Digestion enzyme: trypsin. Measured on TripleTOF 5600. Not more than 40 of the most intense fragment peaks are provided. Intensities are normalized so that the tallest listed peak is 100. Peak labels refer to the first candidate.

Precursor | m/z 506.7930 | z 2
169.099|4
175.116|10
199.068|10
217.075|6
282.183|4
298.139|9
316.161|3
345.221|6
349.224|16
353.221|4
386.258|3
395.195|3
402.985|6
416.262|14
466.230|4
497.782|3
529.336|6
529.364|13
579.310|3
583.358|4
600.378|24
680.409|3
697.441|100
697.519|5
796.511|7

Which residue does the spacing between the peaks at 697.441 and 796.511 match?
A gap of 99.070 fits valine (V), residue mass 99.068.

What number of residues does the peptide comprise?
The peptide is 10 residues long.

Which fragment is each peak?
175.116	y1 +R
345.221	y3 +AV
416.262	y4 +A
529.336	y5 +I
600.378	y6 +A
697.441	y7 +P
349.224	y7^2+
796.511	y8 +V
583.358	y6-NH3
680.409	y7-NH3
199.068	b2-H2O
298.139	b3-H2O
395.195	b4-H2O
466.230	b5-H2O
579.310	b6-H2O
497.782	prec-H2O^2+
169.099	internal PA

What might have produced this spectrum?
ESVPAIAAVR, high, 99%

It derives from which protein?
4-aminobutyrate aminotransferase PuuE (puuE, P50457, Escherichia coli), residues 339 to 348.

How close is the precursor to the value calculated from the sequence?
With a calculated m/z of 506.7929, the error comes to +0.2 ppm.

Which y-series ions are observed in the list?
y1, y3, y4, y5, y6, y7 and y8.

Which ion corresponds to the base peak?
Peak at m/z 697.441, assigned y7: the last 7 residues (PAIAAVR), charge 1+.